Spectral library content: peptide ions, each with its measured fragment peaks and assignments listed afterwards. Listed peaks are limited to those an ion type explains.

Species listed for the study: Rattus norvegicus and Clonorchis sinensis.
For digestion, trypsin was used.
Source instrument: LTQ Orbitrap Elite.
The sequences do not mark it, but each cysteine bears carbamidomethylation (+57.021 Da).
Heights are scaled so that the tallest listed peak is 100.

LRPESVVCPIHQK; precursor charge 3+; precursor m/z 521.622
110.07, 100% imm(H)
129.10, 62% y1-H2O
133.04, 55% imm(C(cam))
147.11, 12% y1
175.12, 28% b3-H2O^2
253.17, 21% b2-NH3
258.14, 14% y2-NH3
270.19, 11% b2
348.20, 12% internal PIH
395.20, 11% y3-NH3
412.23, 25% y3
496.29, 12% b4
555.33, 16% a5
565.31, 13% b5-H2O
583.32, 33% b5
622.37, 15% y5
654.39, 40% a6
682.39, 32% b6
753.46, 21% a7
781.46, 12% b7
Match confidence: 99%

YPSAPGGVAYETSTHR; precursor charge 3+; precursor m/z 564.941
102.05, 8% imm(E)
110.07, 36% imm(H)
136.08, 100% imm(Y)
155.08, 6% internal PG
158.09, 6% y1-NH3
167.08, 7% internal PS-H2O
175.12, 36% y1
185.09, 7% internal PS
212.10, 16% internal PGG
233.13, 6% a2
261.12, 5% b2
295.15, 5% y2-NH3
311.17, 11% internal PGGV
382.21, 9% internal PGGVA
413.22, 5% y3
500.26, 10% y4
601.31, 20% y5
630.29, 5% b7
730.35, 15% y6
893.41, 12% y7
964.45, 10% y8
Match confidence: 99%